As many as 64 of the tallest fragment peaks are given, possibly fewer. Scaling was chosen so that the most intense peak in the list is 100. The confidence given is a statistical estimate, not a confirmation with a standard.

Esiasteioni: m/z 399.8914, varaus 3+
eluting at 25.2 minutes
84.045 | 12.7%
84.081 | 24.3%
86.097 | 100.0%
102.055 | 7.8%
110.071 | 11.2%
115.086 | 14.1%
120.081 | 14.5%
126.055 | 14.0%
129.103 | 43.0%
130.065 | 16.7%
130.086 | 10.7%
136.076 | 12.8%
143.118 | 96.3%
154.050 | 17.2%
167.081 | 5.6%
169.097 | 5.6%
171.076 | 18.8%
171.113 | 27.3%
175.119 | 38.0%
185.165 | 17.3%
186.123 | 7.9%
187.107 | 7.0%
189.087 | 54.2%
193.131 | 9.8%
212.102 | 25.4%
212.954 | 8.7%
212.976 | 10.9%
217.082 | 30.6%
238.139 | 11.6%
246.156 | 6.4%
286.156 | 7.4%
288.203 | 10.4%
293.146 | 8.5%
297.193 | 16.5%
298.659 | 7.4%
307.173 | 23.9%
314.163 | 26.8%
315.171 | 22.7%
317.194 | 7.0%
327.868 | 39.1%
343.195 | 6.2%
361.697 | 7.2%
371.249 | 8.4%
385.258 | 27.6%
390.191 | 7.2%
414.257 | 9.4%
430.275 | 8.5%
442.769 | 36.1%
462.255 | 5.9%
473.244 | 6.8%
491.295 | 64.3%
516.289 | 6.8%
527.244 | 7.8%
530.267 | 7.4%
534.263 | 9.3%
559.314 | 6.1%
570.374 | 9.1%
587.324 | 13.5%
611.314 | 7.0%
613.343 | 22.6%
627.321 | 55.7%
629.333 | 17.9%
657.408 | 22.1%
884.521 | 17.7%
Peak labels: 84.045 imm(E-H2O), 84.081 imm(K-NH3), 86.097 imm(L/I), 102.055 imm(E), 175.119 y1, 189.087 a2, 193.131 y3++, 212.102 PGG internal, 217.082 b2, 288.203 y2, 327.868 y10+++, 385.258 y3, 414.257 y8++, 442.769 y9++, 491.295 y10++, 570.374 y5, 657.408 y6, 884.521 y9
Possible identities:
#1 SEPGGLSGKPLR, 0.99
Elemental formula: C51H88N16O17; Calculated monoisotopic mass: 1196.6513 Da; Share of listed intensity explained: 43%; Protein's organism: Bos taurus; Precursor neutral mass: 1196.652 Da; Residues whose order the peaks leave open: S1-E2, G5-L6, G8-K9

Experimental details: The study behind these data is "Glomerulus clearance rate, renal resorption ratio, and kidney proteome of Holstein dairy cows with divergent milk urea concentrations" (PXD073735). Source organism: Bos taurus. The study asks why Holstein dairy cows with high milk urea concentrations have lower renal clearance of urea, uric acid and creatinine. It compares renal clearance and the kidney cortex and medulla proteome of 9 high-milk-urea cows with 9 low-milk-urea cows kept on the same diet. Conditions of this sample: strain: German Holstein; material: kidney cortex and medulla; medium: total mixed ration, 15% crude protein. Enzyme used for proteolysis: trypsin. The instrument used was Q Exactive HF.